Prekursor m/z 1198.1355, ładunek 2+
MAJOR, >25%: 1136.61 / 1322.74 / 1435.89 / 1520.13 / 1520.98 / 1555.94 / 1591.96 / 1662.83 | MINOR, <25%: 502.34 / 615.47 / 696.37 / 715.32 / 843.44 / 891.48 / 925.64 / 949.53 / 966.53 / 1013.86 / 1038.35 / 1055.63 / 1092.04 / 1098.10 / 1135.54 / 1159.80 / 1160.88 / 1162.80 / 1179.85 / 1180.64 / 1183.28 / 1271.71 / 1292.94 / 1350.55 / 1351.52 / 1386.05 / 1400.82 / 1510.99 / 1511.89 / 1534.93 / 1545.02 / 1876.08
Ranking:
- TVYGVNVAGVLWGIQAAHEQFK(+8) (0.90)
Formula: C105[13C]6H167N27[15N]2O30
Calculated monoisotopic mass: 2394.2576 Da
Backbone bonds with an ion: 10 of 21
Protein: Diacetyl reductase [(S)-acetoin forming] (butA, P66775)
Residues: 107-128
Observed mass: 2394.256 Da
Stretches of unproven order: T1-V2, Y3-V5, N6-V7, G13-I14, Q15-A17, H18-K22
Interpreted peaks: {"502.34": "b_5-H2O+", "696.37": "y_5+", "715.32": "b_7-H2O+", "843.44": "b_9-H2O+", "949.53": "y_8-NH3+", "966.53": "y_8+", "1055.63": "b_11-H2O+", "1098.10": "y_20++", "1136.61": "y_10+", "1322.74": "y_11+", "1435.89": "y_12+", "1534.93": "y_13+", "1591.96": "y_14+", "1662.83": "y_15+", "1876.08": "y_17+"}

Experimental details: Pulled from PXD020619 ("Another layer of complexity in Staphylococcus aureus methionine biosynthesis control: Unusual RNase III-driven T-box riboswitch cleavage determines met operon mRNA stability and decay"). The sample derives from Staphylococcus aureus subsp. aureus str. Newman. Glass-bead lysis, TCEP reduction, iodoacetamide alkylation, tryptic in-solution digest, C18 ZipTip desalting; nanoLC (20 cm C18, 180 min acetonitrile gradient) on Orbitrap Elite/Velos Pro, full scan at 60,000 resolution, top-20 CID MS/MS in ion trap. The sample: strain: Newman; material: cells; medium: chemically defined medium without methionine; treatment: methionine addition after methionine deprivation; dose: 10 mM methionine. Digestion was done with trypsin. Low-resolution MS/MS; allow 0.5 m/z on fragment masses.